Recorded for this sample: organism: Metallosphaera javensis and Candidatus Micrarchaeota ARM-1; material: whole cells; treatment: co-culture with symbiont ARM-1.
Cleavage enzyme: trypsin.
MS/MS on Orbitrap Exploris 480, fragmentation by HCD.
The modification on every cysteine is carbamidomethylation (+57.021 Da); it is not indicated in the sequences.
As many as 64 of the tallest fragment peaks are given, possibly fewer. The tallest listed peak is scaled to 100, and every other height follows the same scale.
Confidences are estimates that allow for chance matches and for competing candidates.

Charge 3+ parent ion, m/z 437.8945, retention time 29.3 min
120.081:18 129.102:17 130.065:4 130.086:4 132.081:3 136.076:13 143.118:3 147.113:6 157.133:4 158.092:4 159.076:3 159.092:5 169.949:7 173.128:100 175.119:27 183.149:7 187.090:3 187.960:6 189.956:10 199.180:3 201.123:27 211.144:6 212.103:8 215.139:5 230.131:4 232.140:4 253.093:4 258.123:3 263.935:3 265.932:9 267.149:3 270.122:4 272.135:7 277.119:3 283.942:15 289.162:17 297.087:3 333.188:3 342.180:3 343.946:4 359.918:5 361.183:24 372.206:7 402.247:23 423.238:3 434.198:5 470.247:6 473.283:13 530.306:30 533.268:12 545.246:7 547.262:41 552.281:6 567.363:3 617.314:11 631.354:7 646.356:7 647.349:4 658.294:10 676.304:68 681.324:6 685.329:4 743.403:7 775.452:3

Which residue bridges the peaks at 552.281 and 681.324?
Difference 129.043, in line with glutamate (E) (residue mass 129.043).

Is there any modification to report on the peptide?
No modification to report.

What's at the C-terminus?
The residue is arginine (R).

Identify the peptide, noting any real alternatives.
KFFEETGAINR - confident

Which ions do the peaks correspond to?
530.306: y5; 175.119: y1; 402.247: y3; 120.081: imm F; 289.162: y2; 473.283: y4; 272.135: y2-NH3; 631.354: y6; 681.324: b5; 552.281: b4; 158.092: y1-NH3; 423.238: b3